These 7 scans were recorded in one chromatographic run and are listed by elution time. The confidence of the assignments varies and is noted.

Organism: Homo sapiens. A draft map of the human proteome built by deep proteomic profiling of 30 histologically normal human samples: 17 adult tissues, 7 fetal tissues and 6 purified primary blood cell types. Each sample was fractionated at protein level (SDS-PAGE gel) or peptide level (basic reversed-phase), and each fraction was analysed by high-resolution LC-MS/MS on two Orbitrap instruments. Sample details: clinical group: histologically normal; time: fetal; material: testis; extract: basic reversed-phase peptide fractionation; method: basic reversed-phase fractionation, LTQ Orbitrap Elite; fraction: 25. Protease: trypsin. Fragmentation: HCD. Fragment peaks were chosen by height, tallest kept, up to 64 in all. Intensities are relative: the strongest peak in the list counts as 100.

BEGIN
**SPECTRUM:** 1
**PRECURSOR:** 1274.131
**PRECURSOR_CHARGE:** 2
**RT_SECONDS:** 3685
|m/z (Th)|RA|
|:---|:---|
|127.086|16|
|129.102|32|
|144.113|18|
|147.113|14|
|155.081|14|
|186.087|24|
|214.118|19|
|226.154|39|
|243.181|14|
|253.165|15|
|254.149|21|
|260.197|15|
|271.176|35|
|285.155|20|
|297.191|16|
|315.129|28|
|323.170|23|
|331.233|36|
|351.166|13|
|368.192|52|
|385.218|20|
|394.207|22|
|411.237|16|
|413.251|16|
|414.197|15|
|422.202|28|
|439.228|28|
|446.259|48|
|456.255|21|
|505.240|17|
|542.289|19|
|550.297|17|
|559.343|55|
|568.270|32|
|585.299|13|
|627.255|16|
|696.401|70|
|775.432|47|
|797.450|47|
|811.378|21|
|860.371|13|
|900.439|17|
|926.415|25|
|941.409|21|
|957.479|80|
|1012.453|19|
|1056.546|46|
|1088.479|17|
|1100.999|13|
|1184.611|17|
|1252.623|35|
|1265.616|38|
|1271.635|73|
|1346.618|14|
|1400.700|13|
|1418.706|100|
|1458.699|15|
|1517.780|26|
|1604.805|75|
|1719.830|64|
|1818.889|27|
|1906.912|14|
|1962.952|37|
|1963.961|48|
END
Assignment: (carb)-KVNAEGSVDSVFSQVC(cam)THLDALK
Conf.: secure
Elemental formula: C108H175N31O38S
Theoretical neutral mass: 2546.2435 Da
Intensity explained: 72%
Protein's organism: Homo sapiens
Observed mass: 2546.247 Da
Interpreted peaks: {"y12+": 1418.706, "y8+": 957.479, "y14+": 1604.805, "y11+": 1271.635, "y6+": 696.401, "y15+": 1719.830, "y5+": 559.343, "b3-NH3+": 368.192, "y18+ 13C": 1963.961, "y4+": 446.259, "y7+": 797.450, "y9+": 1056.546, "precursor-NH3++": 1265.616, "y18+": 1962.952, "y3+": 331.233, "b2+": 271.176, "y1-H2O+": 129.102, "b5-NH3+": 568.270, "internal NAE": 315.129, "b4-NH3+": 439.228, "y16+": 1818.889, "y13+": 1517.780, "internal NA": 186.087, "b4+": 456.255, "b2-NH3+": 254.149, "b3+": 385.218, "internal VNA": 285.155, "internal VN": 214.118, "a1+": 144.113, "y10+": 1184.611, "internal VNAE": 414.197, "y2+": 260.197, "b2-H2O+": 253.165, "y1+": 147.113, "a2+": 243.181, "b13-NH3+": 1346.618, "y12-H2O+": 1400.700, "b5+": 585.299}

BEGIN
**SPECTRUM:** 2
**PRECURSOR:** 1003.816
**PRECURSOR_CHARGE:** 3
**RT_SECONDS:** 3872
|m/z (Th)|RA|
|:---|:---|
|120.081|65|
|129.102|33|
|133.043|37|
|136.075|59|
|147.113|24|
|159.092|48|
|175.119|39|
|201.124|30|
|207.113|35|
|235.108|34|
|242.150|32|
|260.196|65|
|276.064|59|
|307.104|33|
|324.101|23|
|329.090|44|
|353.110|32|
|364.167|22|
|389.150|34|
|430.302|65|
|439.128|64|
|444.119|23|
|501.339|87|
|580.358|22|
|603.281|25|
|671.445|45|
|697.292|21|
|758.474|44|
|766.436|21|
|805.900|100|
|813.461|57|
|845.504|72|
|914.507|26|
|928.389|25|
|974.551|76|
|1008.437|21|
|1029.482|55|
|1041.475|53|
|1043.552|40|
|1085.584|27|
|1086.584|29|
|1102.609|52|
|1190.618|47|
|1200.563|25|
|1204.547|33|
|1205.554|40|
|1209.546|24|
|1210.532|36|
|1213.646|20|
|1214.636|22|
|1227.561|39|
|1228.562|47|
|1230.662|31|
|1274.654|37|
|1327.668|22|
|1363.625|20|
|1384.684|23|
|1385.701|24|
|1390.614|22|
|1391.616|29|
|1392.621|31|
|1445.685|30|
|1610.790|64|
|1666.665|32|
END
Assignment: EGC(cam)DPVNRLWYC(cam)DLQQESSGIAGILK picked at isotope +1
Conf.: probable
Elemental formula: C129H202N36O43S2
Theoretical neutral mass: 3007.4168 Da
Intensity explained: 54%
Protein's organism: Homo sapiens
Observed mass: 3008.426 Da (M+1 peak)
Interpreted peaks: {"y5+": 501.339, "y10+": 974.551, "y9+": 845.504, "y2+": 260.196, "y4+": 430.302, "internal YC(cam)D": 439.128, "immonium Y": 136.075, "b9+": 1041.475, "y11+": 1102.609, "immonium W": 159.092, "b10+ 13C": 1228.562, "y7+": 671.445, "b3-H2O+": 329.090, "y8+": 758.474, "b10+": 1227.561, "immonium C(cam)": 133.043, "b10-NH3+": 1210.532, "internal C(cam)DL": 389.150, "y1-H2O+": 129.102, "internal GIA": 242.150, "y12+": 1230.662, "b11+ 13C2": 1392.621, "b11+ 13C": 1391.616, "y11-NH3+ 13C": 1086.584, "y11-NH3+": 1085.584, "b8+": 928.389, "y1+": 147.113, "b10-H2O+": 1209.546, "b4-H2O+": 444.119, "b11+": 1390.614, "internal PVNRL": 580.358, "internal PVNRLW": 766.436, "y12-NH3+": 1213.646}

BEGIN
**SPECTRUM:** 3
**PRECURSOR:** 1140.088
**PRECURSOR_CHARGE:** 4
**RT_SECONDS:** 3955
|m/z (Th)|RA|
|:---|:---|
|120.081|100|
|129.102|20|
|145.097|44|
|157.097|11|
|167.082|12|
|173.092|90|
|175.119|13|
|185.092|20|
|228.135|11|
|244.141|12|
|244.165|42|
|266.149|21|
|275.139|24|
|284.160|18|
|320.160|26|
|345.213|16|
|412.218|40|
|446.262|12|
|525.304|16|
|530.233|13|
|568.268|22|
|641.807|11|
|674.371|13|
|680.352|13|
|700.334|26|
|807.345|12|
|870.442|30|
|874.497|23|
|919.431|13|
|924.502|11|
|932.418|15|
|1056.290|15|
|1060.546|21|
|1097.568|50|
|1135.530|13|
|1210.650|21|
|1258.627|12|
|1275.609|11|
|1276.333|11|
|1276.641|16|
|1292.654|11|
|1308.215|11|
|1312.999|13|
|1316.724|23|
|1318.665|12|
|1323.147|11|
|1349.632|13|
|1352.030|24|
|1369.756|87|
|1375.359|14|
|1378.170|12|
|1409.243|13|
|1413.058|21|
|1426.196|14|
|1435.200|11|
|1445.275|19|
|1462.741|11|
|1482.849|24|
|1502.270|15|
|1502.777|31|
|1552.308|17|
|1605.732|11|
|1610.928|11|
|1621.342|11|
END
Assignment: TAFPSVQINTEEHVDAADQEVILWDHKIPEDILKEVTTPK picked at isotope +1
Conf.: uncertain
Close rivals: TAFPSVQINTEEHVDAADQ(deam)EVILWDHKIPEDILKEVTTPK (uncertain)
Protein's organism: Homo sapiens
Observed mass: 4556.323 Da (M+1 peak)
Interpreted peaks under the best match: {"immonium F": 120.081, "b2+": 173.092, "y12+": 1369.756, "a2+": 145.097, "y2+": 244.165, "internal PSVQ": 412.218, "y26++ 13C": 1502.777, "b3+": 320.160, "y13+": 1482.849, "y15++": 874.497, "internal PSV-H2O": 266.149, "y37+++": 1413.058, "y1-H2O+": 129.102, "internal PS": 185.092, "internal PSV": 284.160, "internal PSVQI": 525.304, "y3+": 345.213, "y26++": 1502.270, "y24++": 1409.243, "y6+": 674.371, "internal PS-H2O": 167.082, "y34+++": 1318.665, "y4+": 446.262, "internal VQ": 228.135, "y14+": 1610.928, "internal PS-CO": 157.097}

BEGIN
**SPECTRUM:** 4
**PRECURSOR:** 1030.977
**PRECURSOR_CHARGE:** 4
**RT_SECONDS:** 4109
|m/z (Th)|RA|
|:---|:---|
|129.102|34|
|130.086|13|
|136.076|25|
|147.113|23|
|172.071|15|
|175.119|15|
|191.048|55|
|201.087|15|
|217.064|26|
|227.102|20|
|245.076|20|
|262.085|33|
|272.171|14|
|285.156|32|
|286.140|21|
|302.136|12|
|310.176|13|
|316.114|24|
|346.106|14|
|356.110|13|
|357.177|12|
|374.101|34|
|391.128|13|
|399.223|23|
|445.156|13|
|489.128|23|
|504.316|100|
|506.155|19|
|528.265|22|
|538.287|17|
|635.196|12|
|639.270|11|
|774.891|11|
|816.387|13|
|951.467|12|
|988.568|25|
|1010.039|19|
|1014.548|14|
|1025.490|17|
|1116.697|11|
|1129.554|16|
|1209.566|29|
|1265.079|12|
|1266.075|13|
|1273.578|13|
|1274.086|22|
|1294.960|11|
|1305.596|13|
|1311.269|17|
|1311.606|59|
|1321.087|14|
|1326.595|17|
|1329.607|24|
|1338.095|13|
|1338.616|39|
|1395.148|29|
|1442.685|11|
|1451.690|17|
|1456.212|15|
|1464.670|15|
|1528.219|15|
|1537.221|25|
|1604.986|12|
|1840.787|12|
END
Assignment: (carb)-M(ox)AEDEAETIGNLIEEC(cam)GGLEKIEQLQNHENEDIYK
Conf.: probable
Elemental formula: C171H270N46O68S2
Theoretical neutral mass: 4119.8525 Da
Intensity explained: 32%
Protein's organism: Homo sapiens
Observed mass: 4119.879 Da
Interpreted peaks: {"b1+": 191.048, "y1-H2O+": 129.102, "b2+": 262.085, "internal IGN": 285.156, "immonium Y": 136.076, "internal AED": 316.114, "y22-NH3++": 1329.607, "y1+": 147.113, "b4+": 506.155, "y4+": 538.287, "y26-NH3++": 1528.219, "b3+": 391.128, "internal AEDE": 445.156, "y1-NH3+": 130.086, "y2+": 310.176, "internal GGLE": 357.177, "internal AET": 302.136, "y21-NH3++": 1265.079, "b32-H2O++": 1840.787, "b5+": 635.196, "y24-NH3++": 1442.685}

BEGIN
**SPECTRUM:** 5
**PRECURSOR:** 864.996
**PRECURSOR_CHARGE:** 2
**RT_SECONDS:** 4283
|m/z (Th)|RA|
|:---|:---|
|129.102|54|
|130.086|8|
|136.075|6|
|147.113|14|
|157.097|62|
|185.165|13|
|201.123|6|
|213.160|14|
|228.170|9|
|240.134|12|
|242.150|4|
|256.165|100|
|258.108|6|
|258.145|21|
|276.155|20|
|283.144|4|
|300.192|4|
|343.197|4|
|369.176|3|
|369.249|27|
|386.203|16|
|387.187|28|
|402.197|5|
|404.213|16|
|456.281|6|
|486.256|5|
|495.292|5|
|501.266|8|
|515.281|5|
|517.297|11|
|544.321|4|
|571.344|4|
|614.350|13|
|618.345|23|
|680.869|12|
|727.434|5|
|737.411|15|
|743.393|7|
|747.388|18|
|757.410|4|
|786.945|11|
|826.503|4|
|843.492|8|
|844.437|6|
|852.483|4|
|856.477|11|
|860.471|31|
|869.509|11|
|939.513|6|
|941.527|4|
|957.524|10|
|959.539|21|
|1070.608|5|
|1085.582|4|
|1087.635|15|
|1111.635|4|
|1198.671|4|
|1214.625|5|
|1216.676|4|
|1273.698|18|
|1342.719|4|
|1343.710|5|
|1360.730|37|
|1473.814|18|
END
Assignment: (carb)-LVLSGEKVLETLQEK
Conf.: secure
Elemental formula: C76H133N19O26
Theoretical neutral mass: 1727.9669 Da
Intensity explained: 86%
Protein's organism: Homo sapiens
Observed mass: 1727.977 Da
Interpreted peaks: {"b2+": 256.165, "b1+": 157.097, "a1+": 129.102, "y12+": 1360.730, "y7+": 860.471, "y3-NH3+": 387.187, "b3+": 369.249, "y5+": 618.345, "y8+": 959.539, "y2-H2O+": 258.145, "y2+": 276.155, "y11+": 1273.698, "y6+": 747.388, "y13+": 1473.814, "y3-H2O+": 386.203, "y3+": 404.213, "y13++": 737.411, "y9+": 1087.635, "y1+": 147.113, "internal VL": 213.160, "internal VL-CO": 185.165, "y12++": 680.869, "y14++": 786.945, "y4+": 517.297, "precursor-NH3++": 856.477, "b8+": 869.509, "a2+": 228.170, "y1-NH3+": 130.086, "b4+": 456.281, "internal QE": 258.108, "internal LS": 201.123, "b5-H2O+": 495.292, "internal SGEK": 402.197, "y9-NH3+": 1070.608, "y12-NH3+": 1343.710, "internal VLS": 300.192, "y10-H2O+": 1198.671, "y12-H2O+": 1342.719, "y10+": 1216.676, "internal LQ": 242.150, "b8-NH3+": 852.483, "y8-H2O+": 941.527, "y9++": 544.321, "internal TLQ": 343.197, "b10+": 1111.635}

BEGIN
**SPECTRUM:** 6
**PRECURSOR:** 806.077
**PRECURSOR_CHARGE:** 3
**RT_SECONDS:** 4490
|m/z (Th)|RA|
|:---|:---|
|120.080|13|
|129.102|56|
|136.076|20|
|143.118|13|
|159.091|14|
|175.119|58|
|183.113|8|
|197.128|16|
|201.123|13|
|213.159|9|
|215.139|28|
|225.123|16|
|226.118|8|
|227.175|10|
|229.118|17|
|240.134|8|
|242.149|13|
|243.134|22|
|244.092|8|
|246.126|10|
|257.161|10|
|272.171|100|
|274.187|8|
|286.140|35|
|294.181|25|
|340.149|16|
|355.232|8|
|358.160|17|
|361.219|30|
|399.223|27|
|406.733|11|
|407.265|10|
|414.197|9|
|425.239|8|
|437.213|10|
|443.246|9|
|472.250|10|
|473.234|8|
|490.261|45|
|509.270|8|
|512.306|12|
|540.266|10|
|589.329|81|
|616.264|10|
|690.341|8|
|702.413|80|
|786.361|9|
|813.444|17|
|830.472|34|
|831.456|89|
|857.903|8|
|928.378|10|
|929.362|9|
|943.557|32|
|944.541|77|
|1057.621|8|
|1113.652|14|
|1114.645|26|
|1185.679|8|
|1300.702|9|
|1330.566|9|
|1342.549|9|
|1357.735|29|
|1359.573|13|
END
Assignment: ELDLSNNC(cam)LGDAGILQ(deam)LVESVR
Conf.: secure
Elemental formula: C101H170N28O38S
Theoretical neutral mass: 2415.1952 Da
Intensity explained: 64%
Protein's organism: Homo sapiens
Observed mass: 2415.209 Da
Interpreted peaks: {"y7+": 831.456, "y5+": 589.329, "y6+": 702.413, "y8+": 944.541, "y1+": 175.119, "y4+": 490.261, "internal LGD": 286.140, "y3+": 361.219, "y13+": 1357.735, "a2+": 215.139, "y10+": 1114.645, "b2+": 243.134, "internal LD": 229.118, "b3+": 358.160, "y7-H2O+": 813.444, "b2-H2O+": 225.123, "b3-H2O+": 340.149, "b13+": 1359.573, "internal AGI": 242.149, "internal LS": 201.123, "y4-H2O+": 472.250, "b8-H2O+": 928.378, "b5-H2O+": 540.266, "y2-NH3+": 257.161, "internal IL": 227.175, "b13-NH3+": 1342.549, "b7+": 786.361, "b8-NH3+": 929.362, "y12+": 1300.702, "internal LV": 213.159, "internal GDA": 244.092, "internal AGIL": 355.232, "y9+": 1057.621, "y4-NH3+": 473.234, "y11+": 1185.679, "internal LS-H2O": 183.113, "y2+": 274.187}

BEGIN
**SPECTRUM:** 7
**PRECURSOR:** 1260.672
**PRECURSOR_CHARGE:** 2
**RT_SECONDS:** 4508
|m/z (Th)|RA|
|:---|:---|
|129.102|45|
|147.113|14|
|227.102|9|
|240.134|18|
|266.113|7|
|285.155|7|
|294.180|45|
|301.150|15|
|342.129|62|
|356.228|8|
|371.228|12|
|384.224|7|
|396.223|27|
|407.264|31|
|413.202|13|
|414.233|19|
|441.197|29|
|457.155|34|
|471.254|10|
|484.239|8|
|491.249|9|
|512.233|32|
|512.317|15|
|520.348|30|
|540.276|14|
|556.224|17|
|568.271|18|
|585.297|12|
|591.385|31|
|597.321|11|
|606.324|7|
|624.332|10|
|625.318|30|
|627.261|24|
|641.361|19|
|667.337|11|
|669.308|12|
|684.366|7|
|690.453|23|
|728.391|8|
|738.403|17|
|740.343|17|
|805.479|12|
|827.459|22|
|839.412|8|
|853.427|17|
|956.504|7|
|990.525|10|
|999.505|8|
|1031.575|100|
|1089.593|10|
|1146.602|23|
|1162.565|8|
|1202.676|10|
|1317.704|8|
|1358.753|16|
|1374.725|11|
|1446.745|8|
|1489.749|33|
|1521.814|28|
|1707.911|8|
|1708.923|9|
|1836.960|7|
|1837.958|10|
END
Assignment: (carb)-EKLGNVESVYVIDPEDVALLFK
Conf.: secure
Elemental formula: C115H182N26O37
Theoretical neutral mass: 2519.3159 Da
Intensity explained: 71%
Protein's organism: Homo sapiens
Observed mass: 2519.329 Da
Interpreted peaks: {"y9+": 1031.575, "internal DPE": 342.129, "y1-H2O+": 129.102, "y2+": 294.180, "internal DPED": 457.155, "b13+": 1489.749, "internal PEDVA": 512.233, "y3+": 407.264, "y5+": 591.385, "y4+": 520.348, "internal PEDVAL": 625.318, "internal PEDV": 441.197, "y13+": 1521.814, "b3-H2O+": 396.223, "y10+": 1146.602, "y6+": 690.453, "b3+": 414.233, "b5-NH3+": 568.271, "y12+": 1358.753, "b2+": 301.150, "y1+": 147.113, "y7+": 805.479, "b5+": 585.297, "b6-NH3+": 667.337, "b12+": 1374.725, "y16+ 13C": 1837.958, "b4+": 471.254, "y15+ 13C": 1708.923, "internal YVID": 491.249, "internal PE": 227.102, "b9+": 999.505, "y15+": 1707.911, "b10+": 1162.565, "y16+": 1836.960, "internal LGNV": 384.224, "internal LGN": 285.155, "b6+": 684.366}